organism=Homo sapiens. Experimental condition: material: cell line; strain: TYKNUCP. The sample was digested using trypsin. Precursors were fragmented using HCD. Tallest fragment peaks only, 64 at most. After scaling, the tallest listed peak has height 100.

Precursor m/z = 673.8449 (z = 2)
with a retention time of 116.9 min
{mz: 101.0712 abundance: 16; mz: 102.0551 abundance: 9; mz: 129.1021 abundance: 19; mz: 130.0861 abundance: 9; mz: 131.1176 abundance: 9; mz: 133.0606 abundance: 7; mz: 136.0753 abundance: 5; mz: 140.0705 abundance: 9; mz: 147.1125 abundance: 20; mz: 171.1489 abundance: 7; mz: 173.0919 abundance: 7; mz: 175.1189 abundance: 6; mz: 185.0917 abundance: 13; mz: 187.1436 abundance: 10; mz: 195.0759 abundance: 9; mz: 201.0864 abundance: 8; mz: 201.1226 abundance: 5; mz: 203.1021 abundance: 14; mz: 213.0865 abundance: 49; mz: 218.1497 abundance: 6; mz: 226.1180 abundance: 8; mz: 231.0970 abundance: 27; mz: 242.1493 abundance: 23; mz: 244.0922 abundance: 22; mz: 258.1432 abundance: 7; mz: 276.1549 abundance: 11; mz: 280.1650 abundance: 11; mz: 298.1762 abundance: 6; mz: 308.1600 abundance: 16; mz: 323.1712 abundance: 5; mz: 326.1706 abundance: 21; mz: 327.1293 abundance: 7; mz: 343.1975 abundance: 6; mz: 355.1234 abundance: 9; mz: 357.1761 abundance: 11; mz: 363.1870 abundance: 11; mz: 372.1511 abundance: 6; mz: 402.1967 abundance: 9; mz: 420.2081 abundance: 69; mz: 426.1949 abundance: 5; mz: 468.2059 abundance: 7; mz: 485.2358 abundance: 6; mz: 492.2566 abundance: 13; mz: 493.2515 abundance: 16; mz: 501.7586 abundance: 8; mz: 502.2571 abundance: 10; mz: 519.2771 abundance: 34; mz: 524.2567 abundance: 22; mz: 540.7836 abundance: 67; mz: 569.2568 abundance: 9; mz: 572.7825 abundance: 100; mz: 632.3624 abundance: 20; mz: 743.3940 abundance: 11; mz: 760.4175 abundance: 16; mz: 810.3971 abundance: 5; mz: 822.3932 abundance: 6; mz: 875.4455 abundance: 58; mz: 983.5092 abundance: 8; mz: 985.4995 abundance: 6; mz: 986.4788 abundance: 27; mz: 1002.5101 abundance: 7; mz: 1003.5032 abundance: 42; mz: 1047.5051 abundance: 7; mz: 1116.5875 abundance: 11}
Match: ETIQDQLVGSEK
Probability: 99%
Other candidates: n/a
Mods: none
Chemical formula: C56H95N15O23
Precursor error: +2.0 ppm
Intensity explained: 60%
Bond coverage: 10 of 11
Source protein: Tumor necrosis factor receptor superfamily member 10D (TNFRSF10D, Q9UBN6)
Protein positions: 360-371
Protein's organism: Homo sapiens
Stretches of unproven order: E1-T2
Explained peaks: 101.0712: imm. Q; 102.0551: a1+; 129.1021: y1-H2O+; 130.0861: y1-NH3+; 147.1125: y1+; 203.1021: a2+; 213.0865: b2-H2O+; 231.0970: b2+; 242.1493: internal IQ; 244.0922: internal QD; 258.1432: y2-H2O+; 276.1549: y2+; 326.1706: b3-H2O+; 343.1975: internal TIQ; 357.1761: internal IQD; 363.1870: y3+; 372.1511: internal QDQ; 402.1967: y4-H2O+; 420.2081: y4+; 485.2358: internal IQDQ; 493.2515: y9-H2O++; 502.2571: y9++; 519.2771: y5+; 569.2568: b5-H2O+; 632.3624: y6+; 743.3940: y7-NH3+; 760.4175: y7+; 810.3971: b7-H2O+; 875.4455: y8+; 985.4995: y9-H2O+; 986.4788: y9-NH3+; 1003.5032: y9+; 1116.5875: y10+